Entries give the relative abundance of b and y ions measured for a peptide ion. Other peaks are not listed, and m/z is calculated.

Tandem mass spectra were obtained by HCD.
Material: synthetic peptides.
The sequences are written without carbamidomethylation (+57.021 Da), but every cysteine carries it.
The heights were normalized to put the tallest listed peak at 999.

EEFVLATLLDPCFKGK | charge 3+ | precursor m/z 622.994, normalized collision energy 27
* 147.113 10 [y(1)]
* 204.134 30 [y(2)]
* 259.092 120 [b(2)]
* 332.229 20 [y(3)]
* 368.694 110 [y(6)++]
* 406.161 40 [b(3)]
* 426.208 20 [y(7)++]
* 479.298 10 [y(4)]
* 482.750 30 [y(8)++]
* 505.229 10 [b(4)]
* 539.292 90 [y(9)++]
* 589.816 220 [y(10)++]
* 625.334 569 [y(11)++]
* 681.876 999 [y(12)++]
* 731.410 310 [y(13)++]
* 736.381 330 [y(6)]
* 804.945 300 [y(14)++]
* 851.408 150 [y(7)]
* 869.466 20 [y(15)++]
* 964.492 110 [y(8)]
* 1077.576 40 [y(9)]
* 1178.624 30 [y(10)]
* 1249.661 20 [y(11)]

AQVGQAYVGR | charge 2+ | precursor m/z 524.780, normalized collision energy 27
* 175.119 20 [y(1)]
* 200.103 879 [b(2)]
* 232.140 90 [y(2)]
* 299.171 160 [b(3)]
* 331.209 60 [y(3)]
* 347.188 10 [y(6)++]
* 356.193 40 [b(4)]
* 425.233 60 [y(8)++]
* 484.251 20 [b(5)]
* 489.262 30 [y(9)++]
* 494.272 140 [y(4)]
* 555.289 20 [b(6)]
* 565.309 220 [y(5)]
* 693.368 120 [y(6)]
* 750.389 879 [y(7)]
* 817.420 10 [b(8)]
* 849.458 999 [y(8)]

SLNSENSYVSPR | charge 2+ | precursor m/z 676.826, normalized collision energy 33
* 175.119 140 [y(1)]
* 201.123 549 [b(2)]
* 272.172 380 [y(2)]
* 315.166 160 [b(3)]
* 359.204 949 [y(3)]
* 402.198 50 [b(4)]
* 458.272 410 [y(4)]
* 519.746 10 [y(9)++]
* 531.241 20 [b(5)]
* 576.768 20 [y(10)++]
* 621.336 390 [y(5)]
* 645.284 20 [b(6)]
* 708.367 480 [y(6)]
* 732.316 20 [b(7)]
* 822.410 999 [y(7)]
* 951.453 500 [y(8)]
* 1038.485 759 [y(9)]
* 1152.528 689 [y(10)]

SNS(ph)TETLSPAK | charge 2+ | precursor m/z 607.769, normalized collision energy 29
* 147.113 250 [y(1)]
* 202.082 569 [b(2)]
* 218.150 120 [y(2)]
* 315.203 999 [y(3)]
* 369.081 80 [b(3)]
* 402.235 899 [y(4)]
* 515.319 190 [y(5)]
* 564.253 20 [y(10)++]
* 599.171 30 [b(5)]
* 616.366 719 [y(6)]
* 745.409 539 [y(7)]
* 846.457 400 [y(8)]
* 1013.455 360 [y(9)]